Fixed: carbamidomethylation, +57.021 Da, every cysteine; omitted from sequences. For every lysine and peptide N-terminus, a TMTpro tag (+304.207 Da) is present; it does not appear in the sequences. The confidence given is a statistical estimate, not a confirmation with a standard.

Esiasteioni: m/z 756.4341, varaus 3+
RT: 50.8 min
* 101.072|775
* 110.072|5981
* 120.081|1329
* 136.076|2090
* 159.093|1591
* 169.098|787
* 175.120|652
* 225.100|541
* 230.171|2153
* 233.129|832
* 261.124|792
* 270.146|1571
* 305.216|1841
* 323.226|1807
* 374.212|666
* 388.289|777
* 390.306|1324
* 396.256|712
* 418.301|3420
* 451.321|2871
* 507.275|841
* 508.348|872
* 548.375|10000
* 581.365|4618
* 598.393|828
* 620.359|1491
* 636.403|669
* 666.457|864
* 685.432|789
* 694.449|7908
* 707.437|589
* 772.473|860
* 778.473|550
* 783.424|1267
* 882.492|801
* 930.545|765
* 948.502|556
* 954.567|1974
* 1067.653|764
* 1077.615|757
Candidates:
1. IYLPYLQNWSHPK, probability 99%
Precursor mass error: +2.0 ppm
Intensity explained: 72%
Cleavages seen: 9 of 12
Protein match: Ubiquitin-conjugating enzyme E2 variant 3 (Uevld, Q3U1V6)
Protein positions: 109-121
Protein's organism: Mus musculus
Order not fixed by the main ion series: P4-Y5, Q7-W9
Identified fragments: 101.072 (imm Q), 110.072 (imm H), 136.076 (imm Y), 159.093 (imm W), 225.100 (int SH), 233.129 (int PY-CO), 261.124 (int PY), 305.216 (whole tag), 374.212 (int YLP), 390.306 (a1), 418.301 (b1), 451.321 (y1), 548.375 (y2), 581.365 (b2), 666.457 (a3), 685.432 (y3), 694.449 (b3), 772.473 (y4), 954.567 (b5), 1067.653 (b6)

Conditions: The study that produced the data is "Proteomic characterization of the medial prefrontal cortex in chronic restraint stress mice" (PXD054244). The sample is from Mus musculus. Conditions of this sample: material: medial prefrontal cortex. Protease for the digest: trypsin. Instrument of acquisition: Orbitrap Fusion Lumos.